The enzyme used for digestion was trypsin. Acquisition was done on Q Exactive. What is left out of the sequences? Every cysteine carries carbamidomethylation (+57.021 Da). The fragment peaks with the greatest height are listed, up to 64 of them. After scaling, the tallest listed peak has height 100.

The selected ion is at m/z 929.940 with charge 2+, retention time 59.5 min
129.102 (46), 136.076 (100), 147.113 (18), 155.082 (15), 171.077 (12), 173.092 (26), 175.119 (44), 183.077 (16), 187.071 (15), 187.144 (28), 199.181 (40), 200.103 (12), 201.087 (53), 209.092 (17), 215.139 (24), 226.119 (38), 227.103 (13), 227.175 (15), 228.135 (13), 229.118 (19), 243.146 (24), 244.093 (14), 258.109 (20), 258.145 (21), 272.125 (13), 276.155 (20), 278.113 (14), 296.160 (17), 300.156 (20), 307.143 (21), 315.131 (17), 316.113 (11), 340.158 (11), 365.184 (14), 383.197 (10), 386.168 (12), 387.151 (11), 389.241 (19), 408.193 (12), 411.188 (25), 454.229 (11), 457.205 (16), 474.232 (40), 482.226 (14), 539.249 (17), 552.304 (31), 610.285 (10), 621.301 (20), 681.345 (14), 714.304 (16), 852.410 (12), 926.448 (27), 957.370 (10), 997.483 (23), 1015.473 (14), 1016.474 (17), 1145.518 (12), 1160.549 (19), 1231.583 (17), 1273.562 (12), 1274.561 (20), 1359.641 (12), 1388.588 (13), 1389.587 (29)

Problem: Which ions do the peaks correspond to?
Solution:
y1+ +K 147.113
y2+ +E 276.155
y3+ +I 389.241
y4+ +Y 552.304
y5+ +E 681.345
y8+ +GST 926.448
y9+ +A 997.483
y10+ +Y 1160.549
y11+ +A 1231.583
y13+ +GA 1359.641
b2+ +EA 201.087
y1-H2O+ 129.102
y2-H2O+ 258.145
b2-H2O+ 183.077
b3-H2O+ 296.160
b4-H2O+ 411.188
b5-H2O+ 482.226
b6-H2O+ 539.249
b7-H2O+ 610.285
a2+ 173.092
internal AGA 200.103
internal DAG 244.093
internal ALD 300.156
internal DAGA 315.131
Y immonium 136.076

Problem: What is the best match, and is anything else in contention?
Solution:
- EALDAGAAYAGSTEYIEK 99%

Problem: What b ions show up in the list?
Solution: b2.